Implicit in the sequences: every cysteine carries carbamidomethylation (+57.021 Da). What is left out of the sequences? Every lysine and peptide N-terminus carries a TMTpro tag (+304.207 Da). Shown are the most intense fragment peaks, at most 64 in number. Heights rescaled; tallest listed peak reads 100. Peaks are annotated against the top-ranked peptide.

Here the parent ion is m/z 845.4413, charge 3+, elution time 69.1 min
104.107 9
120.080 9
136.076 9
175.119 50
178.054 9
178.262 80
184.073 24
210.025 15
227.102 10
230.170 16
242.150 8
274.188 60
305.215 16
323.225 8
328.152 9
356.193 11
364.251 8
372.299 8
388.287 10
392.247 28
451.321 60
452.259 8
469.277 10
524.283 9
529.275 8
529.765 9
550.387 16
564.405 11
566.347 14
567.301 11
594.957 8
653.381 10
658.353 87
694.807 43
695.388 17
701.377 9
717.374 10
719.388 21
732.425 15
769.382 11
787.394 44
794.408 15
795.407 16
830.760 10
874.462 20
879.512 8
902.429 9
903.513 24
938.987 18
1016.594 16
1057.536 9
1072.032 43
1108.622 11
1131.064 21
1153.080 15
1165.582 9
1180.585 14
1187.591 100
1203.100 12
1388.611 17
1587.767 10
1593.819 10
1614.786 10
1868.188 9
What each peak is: 658.353 y6+; 274.188 y2+; 175.119 y1+; 787.394 y7+; 694.807 y11-NH3++; 1072.032 y18++; 392.247 b1+; 903.513 b6+; 1131.064 b17++; 719.388 b4+; 874.462 b12++; 938.987 b13++; 1388.611 y11-NH3+; 1016.594 b7+; 305.215 tag ion; 769.382 y7-H2O+; 1614.786 y13-NH3+; 227.102 int(PE); 529.765 y9++; 1057.536 b16-H2O++; 902.429 y8+; 701.377 b4-H2O+; 328.152 int(PET); 364.251 a1+
Rank 1: SPETIALIW[Dioxidation]ERDEPGTEVR (prob. 85%) or anything else (prob. 15%)
Modifications: dioxidation on W9
Monoisotopic mass: 2533.2985 Da
Intensity explained: 47%
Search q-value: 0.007
Source protein: Acetyl-coenzyme A synthetase 2-like, mitochondrial (Acss1, Q99NB1)
Species: Mus musculus
Neutral mass: 2533.302 Da
Residues whose order the peaks leave open: P2-T4, I5-A6, I8-E10, P14-E17

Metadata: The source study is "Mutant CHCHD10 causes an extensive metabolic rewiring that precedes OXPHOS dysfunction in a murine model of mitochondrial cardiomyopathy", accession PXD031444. Species: Mus musculus. Recorded for this sample: material: heart. For digestion, trypsin was used. MS instrument: Orbitrap Fusion Lumos | fragmentation: HCD.